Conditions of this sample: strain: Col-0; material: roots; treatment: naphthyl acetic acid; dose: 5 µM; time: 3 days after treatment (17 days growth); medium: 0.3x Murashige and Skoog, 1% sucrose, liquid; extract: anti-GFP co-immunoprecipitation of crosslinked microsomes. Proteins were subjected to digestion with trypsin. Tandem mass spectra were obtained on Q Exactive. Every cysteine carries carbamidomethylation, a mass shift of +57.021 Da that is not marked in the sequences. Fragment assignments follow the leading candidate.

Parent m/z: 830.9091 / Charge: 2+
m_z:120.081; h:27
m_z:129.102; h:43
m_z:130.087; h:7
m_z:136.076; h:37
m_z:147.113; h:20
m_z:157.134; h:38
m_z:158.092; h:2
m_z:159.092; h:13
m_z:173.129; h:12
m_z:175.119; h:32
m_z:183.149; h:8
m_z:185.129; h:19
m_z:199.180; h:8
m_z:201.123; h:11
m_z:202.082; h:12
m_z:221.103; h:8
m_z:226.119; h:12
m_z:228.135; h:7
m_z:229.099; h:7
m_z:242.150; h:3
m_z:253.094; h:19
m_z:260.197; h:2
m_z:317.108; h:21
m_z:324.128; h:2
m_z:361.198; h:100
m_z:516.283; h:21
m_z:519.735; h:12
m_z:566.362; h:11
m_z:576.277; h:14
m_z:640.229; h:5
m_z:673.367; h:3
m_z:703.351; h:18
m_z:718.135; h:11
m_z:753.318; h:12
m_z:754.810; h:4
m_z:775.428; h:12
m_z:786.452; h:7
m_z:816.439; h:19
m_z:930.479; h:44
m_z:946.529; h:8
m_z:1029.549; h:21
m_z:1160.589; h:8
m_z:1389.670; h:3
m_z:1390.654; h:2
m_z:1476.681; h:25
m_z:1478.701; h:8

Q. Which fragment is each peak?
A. {"175.119": "y1 +R", "361.198": "y2 +W", "703.351": "y5 +NLD", "816.439": "y6 +L", "930.479": "y7 +N", "1029.549": "y8 +V", "1160.589": "y9 +M", "1389.670": "y12 +GGD", "1476.681": "y13 +S", "185.129": "b2 +AI", "158.092": "y1-17", "157.134": "a2", "173.129": "IS-28 internal", "201.123": "IS internal", "202.082": "SGG internal", "228.135": "NL internal", "317.108": "SGGD internal", "159.092": "immonium W"}

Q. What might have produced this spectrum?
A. AISGGDMVNLNLDWR (confidence 0.99)

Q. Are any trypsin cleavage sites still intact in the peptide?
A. None.

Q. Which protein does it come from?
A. Vacuolar-sorting receptor 3 (VSR3, O80977), residues 167 to 181; number of other genes with the same peptide: 7.